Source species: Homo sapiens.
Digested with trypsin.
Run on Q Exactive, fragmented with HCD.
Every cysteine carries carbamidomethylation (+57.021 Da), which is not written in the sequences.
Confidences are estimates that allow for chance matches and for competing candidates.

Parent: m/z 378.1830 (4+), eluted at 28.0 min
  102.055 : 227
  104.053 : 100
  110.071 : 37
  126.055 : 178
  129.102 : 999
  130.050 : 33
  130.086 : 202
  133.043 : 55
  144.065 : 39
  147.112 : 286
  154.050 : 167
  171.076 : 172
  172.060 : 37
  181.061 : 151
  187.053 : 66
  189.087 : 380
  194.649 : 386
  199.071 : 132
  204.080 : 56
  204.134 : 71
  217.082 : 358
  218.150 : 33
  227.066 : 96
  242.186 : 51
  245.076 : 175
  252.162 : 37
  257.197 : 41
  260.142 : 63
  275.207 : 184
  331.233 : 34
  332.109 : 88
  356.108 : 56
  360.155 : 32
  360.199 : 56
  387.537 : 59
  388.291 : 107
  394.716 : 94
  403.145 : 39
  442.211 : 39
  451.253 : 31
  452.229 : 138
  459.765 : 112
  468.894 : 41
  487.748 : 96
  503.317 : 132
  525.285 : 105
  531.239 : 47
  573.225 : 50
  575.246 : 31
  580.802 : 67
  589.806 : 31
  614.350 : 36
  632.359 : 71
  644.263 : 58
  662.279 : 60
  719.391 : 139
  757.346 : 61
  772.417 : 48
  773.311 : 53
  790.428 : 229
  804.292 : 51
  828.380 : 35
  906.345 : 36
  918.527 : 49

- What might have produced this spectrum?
  1) SEDEMKASEDLKK (confidence 99%)

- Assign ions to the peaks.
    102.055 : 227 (Imm-E)
  104.053 : 100 (Imm-M)
  110.071 : 37 (?)
  126.055 : 178 (?)
  129.102 : 999 (y(1)-18)
  130.050 : 33 (?)
  130.086 : 202 (y(1)-17)
  133.043 : 55 (?)
  144.065 : 39 (?)
  147.112 : 286 (y(1))
  154.050 : 167 (?)
  171.076 : 172 (?)
  172.060 : 37 (?)
  181.061 : 151 (?)
  187.053 : 66 (?)
  189.087 : 380 (a(2))
  194.649 : 386 (y(3)^2+)
  199.071 : 132 (b(2)-18)
  204.080 : 56 (?)
  204.134 : 71 (?)
  217.082 : 358 (b(2))
  218.150 : 33 (?)
  227.066 : 96 (ED-18 internal)
  242.186 : 51 (LK internal)
  245.076 : 175 (ED internal)
  252.162 : 37 (y(4)^2+)
  257.197 : 41 (y(2)-18)
  260.142 : 63 (MK internal)
  275.207 : 184 (y(2))
  331.233 : 34 (?)
  332.109 : 88 (b(3))
  356.108 : 56 (?)
  360.155 : 32 (?)
  360.199 : 56 (y(6)^2+)
  387.537 : 59 (?)
  388.291 : 107 (y(3))
  394.716 : 94 (?)
  403.145 : 39 (ASED internal)
  442.211 : 39 (?)
  451.253 : 31 (y(8)-17^2+)
  452.229 : 138 (?)
  459.765 : 112 (y(8)^2+)
  468.894 : 41 (?)
  487.748 : 96 (?)
  503.317 : 132 (y(4))
  525.285 : 105 (y(9)^2+)
  531.239 : 47 (?)
  573.225 : 50 (?)
  575.246 : 31 (?)
  580.802 : 67 (y(10)-18^2+)
  589.806 : 31 (y(10)^2+)
  614.350 : 36 (y(5)-18)
  632.359 : 71 (y(5))
  644.263 : 58 (?)
  662.279 : 60 (?)
  719.391 : 139 (y(6))
  757.346 : 61 (?)
  772.417 : 48 (y(7)-18)
  773.311 : 53 (b(7)-18)
  790.428 : 229 (y(7))
  804.292 : 51 (?)
  828.380 : 35 (?)
  906.345 : 36 (?)
  918.527 : 49 (y(8))

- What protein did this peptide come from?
  Myoglobin (MB, P02144), residues 52 to 64.

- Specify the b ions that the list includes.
  b2 and b3.

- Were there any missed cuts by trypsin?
  It contains 2, located after K6 and K12.